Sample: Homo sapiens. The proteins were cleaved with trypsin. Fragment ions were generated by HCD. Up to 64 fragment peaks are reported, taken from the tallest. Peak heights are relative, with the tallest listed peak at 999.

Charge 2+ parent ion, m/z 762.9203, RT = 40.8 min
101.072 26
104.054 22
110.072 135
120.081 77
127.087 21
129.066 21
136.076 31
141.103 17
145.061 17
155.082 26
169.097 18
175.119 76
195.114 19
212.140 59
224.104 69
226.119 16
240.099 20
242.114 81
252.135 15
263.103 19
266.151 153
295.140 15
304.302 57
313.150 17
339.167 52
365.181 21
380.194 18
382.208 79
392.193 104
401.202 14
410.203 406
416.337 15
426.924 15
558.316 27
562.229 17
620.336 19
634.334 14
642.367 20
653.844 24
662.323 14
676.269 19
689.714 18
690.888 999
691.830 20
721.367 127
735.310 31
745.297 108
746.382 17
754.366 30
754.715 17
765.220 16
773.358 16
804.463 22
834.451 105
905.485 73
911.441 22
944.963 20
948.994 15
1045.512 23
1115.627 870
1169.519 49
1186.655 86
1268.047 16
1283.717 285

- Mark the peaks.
  y1 +R: 175.119
y5: 634.334
y6 +S: 721.367
y7 +L: 834.451
y8 +A: 905.485
y10 +PL: 1115.627
y10++: 558.316
y11 +A: 1186.655
y12 +P: 1283.717
y12++: 642.367
y13++ +P: 690.888
b2 +SG: 145.061
b3 +P: 242.114
b4 +P: 339.167
b5 +A: 410.203
b7 +PL: 620.336
b9 +AL: 804.463
b3-H2O: 224.104
b5-H2O: 392.193
a5: 382.208
int GP-CO: 127.087
int PA-CO: 141.103
int GP: 155.082
int PA: 169.097
int PP: 195.114
int GPP: 252.135
int PPA: 266.151

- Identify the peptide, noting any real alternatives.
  {"SGPPAPLALSTC[Carbamidomethyl]VVR": "highly likely, 90%"}

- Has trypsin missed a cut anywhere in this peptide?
  Zero.

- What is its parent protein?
  Sprouty-related, EVH1 domain-containing protein 3 (SPRED3, Q2MJR0), residues 226 to 240.

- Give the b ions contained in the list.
  b2, b3, b4, b5, b7 and b9.